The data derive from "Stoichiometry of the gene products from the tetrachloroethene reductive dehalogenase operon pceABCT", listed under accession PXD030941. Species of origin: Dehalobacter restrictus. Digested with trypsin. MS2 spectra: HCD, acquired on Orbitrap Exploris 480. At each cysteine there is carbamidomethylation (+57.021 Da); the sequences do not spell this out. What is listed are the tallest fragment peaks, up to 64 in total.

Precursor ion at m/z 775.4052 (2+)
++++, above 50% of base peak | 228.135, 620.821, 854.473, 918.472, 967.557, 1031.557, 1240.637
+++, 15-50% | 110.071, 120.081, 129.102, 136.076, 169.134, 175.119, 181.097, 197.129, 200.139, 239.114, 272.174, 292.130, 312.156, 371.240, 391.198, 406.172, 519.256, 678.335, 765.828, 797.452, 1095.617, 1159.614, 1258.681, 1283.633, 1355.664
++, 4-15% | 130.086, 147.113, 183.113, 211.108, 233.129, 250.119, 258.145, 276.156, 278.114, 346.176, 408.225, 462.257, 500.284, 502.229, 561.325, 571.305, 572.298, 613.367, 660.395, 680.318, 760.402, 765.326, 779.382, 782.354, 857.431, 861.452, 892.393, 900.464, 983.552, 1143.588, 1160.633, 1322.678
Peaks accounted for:
y1 +R	175.12
y2 +P	272.17
y3 +V	371.24
y4 +E	500.28
y5 +I	613.37
y6 +M[Oxidation]	760.40
y7 +T	861.45
y8 +G	918.47
y9 +I	1031.56
y10 +Q	1159.61
y11 +Y	1322.68
b2 +IN	228.14
b3 +Y	391.20
b4 +Q	519.26
y7-64	797.45
y8-64	854.47
y8-18	900.46
y9-64	967.56
y10-64	1095.62
y10-18^2	571.31
y11-64	1258.68
b2-17	211.11
b4-17	502.23
a2	200.14
int. NYQ	406.17
immonium Y	136.08
Peptide: INYQIGTM[Oxidation]IEVPR
Confidence: 99%
Mods: oxidation on M8
Elemental formula: C68H112N18O21S
Calculated mass: 1548.7970 Da
Precursor error: -0.8 ppm
Explained intensity: 54%
Bond coverage: 11 of 12
Species: Dehalobacter restrictus
Measured neutral mass: 1548.796 Da